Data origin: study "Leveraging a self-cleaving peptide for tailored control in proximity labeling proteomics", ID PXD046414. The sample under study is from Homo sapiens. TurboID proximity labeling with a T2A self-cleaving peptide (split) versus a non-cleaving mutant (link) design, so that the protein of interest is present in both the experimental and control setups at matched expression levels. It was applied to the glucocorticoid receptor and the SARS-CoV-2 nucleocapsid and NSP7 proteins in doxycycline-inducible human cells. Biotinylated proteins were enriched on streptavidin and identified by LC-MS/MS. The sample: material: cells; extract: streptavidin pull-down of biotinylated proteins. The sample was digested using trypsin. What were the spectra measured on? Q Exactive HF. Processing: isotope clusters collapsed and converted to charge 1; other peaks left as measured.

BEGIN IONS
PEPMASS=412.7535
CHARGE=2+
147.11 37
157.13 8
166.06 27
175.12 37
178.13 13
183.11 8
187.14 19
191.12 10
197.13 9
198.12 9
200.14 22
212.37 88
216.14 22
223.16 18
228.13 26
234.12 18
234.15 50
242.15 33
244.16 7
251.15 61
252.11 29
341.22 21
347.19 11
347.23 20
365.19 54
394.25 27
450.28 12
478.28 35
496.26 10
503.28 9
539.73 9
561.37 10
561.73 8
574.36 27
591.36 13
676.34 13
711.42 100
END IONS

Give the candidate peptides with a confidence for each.
LHNLISK
Conf.: 0.99
Alternatives: none found

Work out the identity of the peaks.
y6 (711.42), b2 (251.15), b3 (365.19), y2 (234.15), y1 (147.11), b4 (478.28), internal HN (252.11), y5 (574.36), internal NL (228.13), y2-18 (216.14), internal NL-28 (200.14), internal NLI (341.22), y3 (347.23), a2 (223.16), b5 (591.36), a4 (450.28), b3-18 (347.19)

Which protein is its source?
Transformation/transcription domain-associated protein (TRRAP, Q9Y4A5), residues 3434 to 3440.

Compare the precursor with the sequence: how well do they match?
Theory gives m/z 412.7531; the error is then +1.0 ppm.

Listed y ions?
y1, y2, y3, y5 and y6.

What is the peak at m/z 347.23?
You are looking at y3 at m/z 347.23, which corresponds to the last 3 residues (ISK), charge 1+.